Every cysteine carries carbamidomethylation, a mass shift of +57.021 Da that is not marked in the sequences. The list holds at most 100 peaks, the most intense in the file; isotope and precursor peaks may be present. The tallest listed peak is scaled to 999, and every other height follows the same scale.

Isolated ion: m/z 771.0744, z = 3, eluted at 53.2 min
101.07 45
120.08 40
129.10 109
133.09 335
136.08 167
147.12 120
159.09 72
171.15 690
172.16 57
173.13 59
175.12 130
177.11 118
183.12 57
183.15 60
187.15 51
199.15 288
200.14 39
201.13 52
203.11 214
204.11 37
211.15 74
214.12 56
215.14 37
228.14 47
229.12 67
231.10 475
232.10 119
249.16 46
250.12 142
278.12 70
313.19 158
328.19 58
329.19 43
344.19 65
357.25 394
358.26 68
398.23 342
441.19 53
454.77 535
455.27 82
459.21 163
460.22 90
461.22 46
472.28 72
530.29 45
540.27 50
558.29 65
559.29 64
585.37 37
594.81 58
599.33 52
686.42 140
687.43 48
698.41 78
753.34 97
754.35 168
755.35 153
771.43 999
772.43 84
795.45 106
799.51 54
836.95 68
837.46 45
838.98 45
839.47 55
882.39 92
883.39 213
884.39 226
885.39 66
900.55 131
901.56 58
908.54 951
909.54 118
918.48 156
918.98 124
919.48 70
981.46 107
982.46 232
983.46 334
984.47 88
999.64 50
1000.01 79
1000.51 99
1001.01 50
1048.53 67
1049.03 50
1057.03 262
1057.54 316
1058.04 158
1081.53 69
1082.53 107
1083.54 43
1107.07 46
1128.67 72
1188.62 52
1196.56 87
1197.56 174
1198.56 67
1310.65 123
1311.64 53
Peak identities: 147.12 (y1 +K); 357.25 (y3 +PL); 472.28 (y4 +D); 585.37 (y5 +L); 686.42 (y6 +T); 799.51 (y7 +I); 900.55 (y8 +T); 1128.67 (y10 +EV); 836.95 (y15++); 918.48 (y16++ +Y); 1000.01 (y17++ +Y); 1057.03 (y18++ +N); 199.15 (b2 +VV); 313.19 (b3 +N); 754.35 (b6 +YYD); 129.10 (y1-H2O); 1048.53 (y18-NH3++); 171.15 (a2); 136.08 (Imm-Y); 172.16 (a2 isotope); 358.26 (y3 isotope); 755.35 (b6 isotope); 901.56 (y8 isotope); 918.98 (y16++ isotope); 919.48 (y16++ 2nd isotope); 1000.51 (y17++ isotope); 1001.01 (y17++ 2nd isotope); 1049.03 (y18-NH3++ isotope); 1057.54 (y18++ isotope); 1058.04 (y18++ 2nd isotope)
Peptide call: VVNYYDDEGKEVTITLDPLK (0.99)
Elemental formula: C104H163N23O36; Precursor mass error: +16.5 ppm; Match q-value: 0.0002; Protein's organism: Brochothrix thermosphacta
Likely interfering peptide: TELDVVEGMQFDR [z=2] - 175.12 (y1); 231.10 (b2); 344.19 (b3); 459.21 (b4); 558.29 (b5); 882.39 (y7); 981.46 (y8)

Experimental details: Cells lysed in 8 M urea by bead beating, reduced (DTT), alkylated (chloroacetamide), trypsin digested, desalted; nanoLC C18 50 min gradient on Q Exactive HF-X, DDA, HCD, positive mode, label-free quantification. Sample conditions: material: bacterial cells; medium: meat simulation medium; time: exponential growth phase. Protein cleavage by trypsin. Acquisition details: instrument Q Exactive HF-X, fragmentation HCD.